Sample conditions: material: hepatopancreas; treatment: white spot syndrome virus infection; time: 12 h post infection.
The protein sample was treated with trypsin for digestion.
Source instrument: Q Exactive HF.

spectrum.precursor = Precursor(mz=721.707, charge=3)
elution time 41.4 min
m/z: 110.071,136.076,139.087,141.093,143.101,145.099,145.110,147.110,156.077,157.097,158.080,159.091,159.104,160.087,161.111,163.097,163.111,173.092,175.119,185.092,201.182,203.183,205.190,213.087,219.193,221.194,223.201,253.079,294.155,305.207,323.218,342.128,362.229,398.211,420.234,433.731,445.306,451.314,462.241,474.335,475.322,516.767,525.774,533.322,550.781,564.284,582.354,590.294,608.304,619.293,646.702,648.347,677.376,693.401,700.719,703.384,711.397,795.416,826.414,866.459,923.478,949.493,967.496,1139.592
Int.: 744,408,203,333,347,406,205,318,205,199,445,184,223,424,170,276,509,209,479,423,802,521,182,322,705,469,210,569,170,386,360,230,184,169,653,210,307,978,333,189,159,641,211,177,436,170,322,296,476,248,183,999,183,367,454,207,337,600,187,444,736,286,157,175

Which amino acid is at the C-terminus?
K, lysine.

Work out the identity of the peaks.
451.314 -> y1 +K[iTRAQ8plex], 582.354 -> y2 +M, 711.397 -> y3 +E, 826.414 -> y4 +D, 923.478 -> y5 +P, 462.241 -> y5^2+, 420.234 -> b1 +[iTRAQ8plex]-D, 533.322 -> b2 +L, 648.347 -> b3 +D, 795.416 -> b4 +F, 866.459 -> b5 +A, 967.496 -> b6 +T, 1139.592 -> b8 +TA, 590.294 -> y8-NH3^2+, 949.493 -> b6-H2O, 342.128 -> int. PDE

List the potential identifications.
[iTRAQ8plex]-DLDFATTATPDEMK[iTRAQ8plex] (0.99)

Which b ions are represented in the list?
b1, b2, b3, b4, b5, b6 and b8.

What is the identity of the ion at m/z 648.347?
Identity of m/z 648.347: b3 - the first 3 residues (DLD), charge 1+.

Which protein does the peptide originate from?
Putative poly(A) polymerase (C7M84_000331, A0A423TWW1), residues 81 to 94.

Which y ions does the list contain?
y1, y2, y3, y4 and y5.